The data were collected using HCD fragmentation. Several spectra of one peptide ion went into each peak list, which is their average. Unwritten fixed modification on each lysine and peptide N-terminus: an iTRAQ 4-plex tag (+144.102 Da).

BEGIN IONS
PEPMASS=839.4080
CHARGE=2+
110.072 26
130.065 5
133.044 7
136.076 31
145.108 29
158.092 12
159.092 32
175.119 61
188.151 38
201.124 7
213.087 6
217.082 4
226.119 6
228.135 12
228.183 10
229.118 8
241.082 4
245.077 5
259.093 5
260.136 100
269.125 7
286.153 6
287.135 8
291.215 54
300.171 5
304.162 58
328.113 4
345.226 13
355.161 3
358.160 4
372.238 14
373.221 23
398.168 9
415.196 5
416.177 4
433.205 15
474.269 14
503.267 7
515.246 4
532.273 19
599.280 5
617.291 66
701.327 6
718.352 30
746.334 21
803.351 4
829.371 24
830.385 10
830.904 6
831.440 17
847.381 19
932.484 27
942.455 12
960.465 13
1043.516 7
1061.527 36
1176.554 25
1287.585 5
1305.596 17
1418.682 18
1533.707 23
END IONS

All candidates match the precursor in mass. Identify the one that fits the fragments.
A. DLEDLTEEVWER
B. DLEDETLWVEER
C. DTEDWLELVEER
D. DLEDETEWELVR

Answer: B
The number of matched b and y ions is 13 for A, 17 for B, 6 for C and 12 for D.

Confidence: 99%
Assigned peaks:
145.108 → whole tag
158.092 → y1-NH3
159.092 → imm W
175.119 → y1
201.124 → int VE-CO
217.082 → int ED-CO
229.118 → int VE
241.082 → int EE-H2O
245.077 → int ED
259.093 → int EE
260.136 → b1
286.153 → y2-H2O
287.135 → y2-NH3
300.171 → int LW
304.162 → y2
345.226 → a2
358.160 → int LED
373.221 → b2
415.196 → y3-H2O
416.177 → y3-NH3
433.205 → y3
474.269 → a3
515.246 → y4-NH3
532.273 → y4
599.280 → b4-H2O
617.291 → b4
701.327 → y5-NH3
718.352 → y5
746.334 → b5
829.371 → b6-H2O
830.385 → b6-H2O M+1
831.440 → y6
847.381 → b6
932.484 → y7
942.455 → b7-H2O
960.465 → b7
1043.516 → y8-H2O
1061.527 → y8
1176.554 → y9
1287.585 → y10-H2O
1305.596 → y10
1418.682 → y11